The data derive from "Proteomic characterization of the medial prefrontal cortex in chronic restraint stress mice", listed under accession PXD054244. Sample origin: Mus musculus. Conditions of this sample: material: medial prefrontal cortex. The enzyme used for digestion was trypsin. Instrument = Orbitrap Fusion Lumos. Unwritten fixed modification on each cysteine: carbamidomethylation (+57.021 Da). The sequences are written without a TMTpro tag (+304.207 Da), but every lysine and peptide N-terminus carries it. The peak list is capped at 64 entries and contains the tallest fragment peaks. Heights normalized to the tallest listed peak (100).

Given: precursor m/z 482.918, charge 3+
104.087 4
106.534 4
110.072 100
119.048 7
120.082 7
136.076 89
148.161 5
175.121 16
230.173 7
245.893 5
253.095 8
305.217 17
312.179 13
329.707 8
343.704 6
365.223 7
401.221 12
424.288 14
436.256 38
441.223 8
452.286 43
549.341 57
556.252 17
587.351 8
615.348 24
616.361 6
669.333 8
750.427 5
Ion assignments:
- 110.07: H immonium
- 120.08: F immonium
- 136.08: Y immonium
- 175.12: y1
- 305.22: cleaved tag
- 312.18: y2
- 424.29: a1
- 441.22: y3
- 452.29: b1
- 556.25: y4
- 587.35: a2
- 615.35: b2
- 669.33: y5
- 750.43: a3
Interpretation: FYYLDEHR
Reliability: 99%
Elemental formula: C62[13C]7H96N14[15N]2O18
Calculated monoisotopic mass: 1445.7264 Da
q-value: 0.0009
Protein match: 1-phosphatidylinositol 4,5-bisphosphate phosphodiesterase eta-2 (Plch2, A2AP18)
Precursor neutral mass: 1445.732 Da